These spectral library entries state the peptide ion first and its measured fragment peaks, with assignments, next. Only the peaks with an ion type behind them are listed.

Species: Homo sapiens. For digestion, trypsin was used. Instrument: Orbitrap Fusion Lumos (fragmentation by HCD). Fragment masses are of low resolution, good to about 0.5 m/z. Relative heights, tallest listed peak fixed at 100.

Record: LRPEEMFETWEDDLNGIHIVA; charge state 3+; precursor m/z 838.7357
	159.06   96 imm(W)
	253.09   21 b2-NH3
	270.24   24 b2
	439.21   56 y4
	516.83   32 b8(2+)
	651.35   22 b10-H2O(2+)
	723.39   28 y7
	756.31   51 b6
	757.26   25 b6 M+1
	903.46   56 b7
	951.51   32 y9
	1004.48   24 a8
	1032.47   100 b8
	1033.41   46 b8 M+1
	1066.60   49 y10
	1067.55   25 y10 M+1
	1105.45   21 a9
	1115.53   76 b9-H2O
	1116.50   34 b9-H2O M+1
	1133.50   97 b9
	1134.52   69 b9 M+1
	1177.59   20 y11-H2O
	1195.59   53 y11
	1196.60   26 y11 M+1
	1319.55   41 b10
	1320.48   20 b10 M+1
Chance of being right: 99%